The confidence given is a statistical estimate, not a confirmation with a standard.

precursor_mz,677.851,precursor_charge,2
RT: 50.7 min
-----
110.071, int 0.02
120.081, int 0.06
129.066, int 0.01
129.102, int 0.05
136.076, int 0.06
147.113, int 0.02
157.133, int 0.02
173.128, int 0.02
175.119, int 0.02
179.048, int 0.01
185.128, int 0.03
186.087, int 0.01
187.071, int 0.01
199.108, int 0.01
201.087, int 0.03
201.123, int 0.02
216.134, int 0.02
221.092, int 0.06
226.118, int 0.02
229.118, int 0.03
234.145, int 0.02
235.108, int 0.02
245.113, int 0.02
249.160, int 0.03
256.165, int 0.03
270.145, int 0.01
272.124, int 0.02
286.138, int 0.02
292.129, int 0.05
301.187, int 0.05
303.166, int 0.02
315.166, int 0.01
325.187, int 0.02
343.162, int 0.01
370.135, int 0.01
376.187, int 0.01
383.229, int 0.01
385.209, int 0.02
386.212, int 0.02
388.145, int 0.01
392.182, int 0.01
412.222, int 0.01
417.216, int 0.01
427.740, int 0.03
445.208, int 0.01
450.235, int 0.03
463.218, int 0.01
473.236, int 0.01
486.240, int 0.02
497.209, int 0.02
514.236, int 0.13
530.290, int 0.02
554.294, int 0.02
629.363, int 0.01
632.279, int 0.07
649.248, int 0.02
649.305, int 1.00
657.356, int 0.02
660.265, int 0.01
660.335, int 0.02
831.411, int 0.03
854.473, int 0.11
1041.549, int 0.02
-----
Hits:
1. ADSGGLPQVTQPGK 90%
Mods: none
Matched intensity: 13%
Source protein: NDRG family member 4 (NDRG4, A0AAA9SKQ0)
Species: Bos taurus
Termini: one end was not made by the enzyme
Residues whose order the peaks leave open: A1-D2, S3-G5, P7-Q8, T10-Q11, P12-G13
Peak labels: 854.47 y8; 301.19 y3; 129.10 y1-H2O; 427.74 y8(2+); 147.11 y1; 530.29 y5; 187.07 b2; 370.14 b5-H2O; 388.15 b5; 629.36 y6; 412.22 y4-NH3

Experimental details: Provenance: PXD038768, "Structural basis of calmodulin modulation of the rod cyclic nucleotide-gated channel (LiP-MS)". Sample organism: Bos taurus. Limited proteolysis coupled to mass spectrometry (LiP-MS) was used to map structural changes in the rod cyclic nucleotide-gated channel when it binds calmodulin, directly in native bovine rod outer segment membranes. Membrane suspensions were incubated with increasing amounts of calmodulin (0-3 ug) and briefly digested with proteinase K (LiP), or mock-treated with water as trypsin-only controls, in quadruplicates. The sample: material: rod outer segment membranes. Digestion was done with trypsin. Setup: Orbitrap Exploris 480, HCD.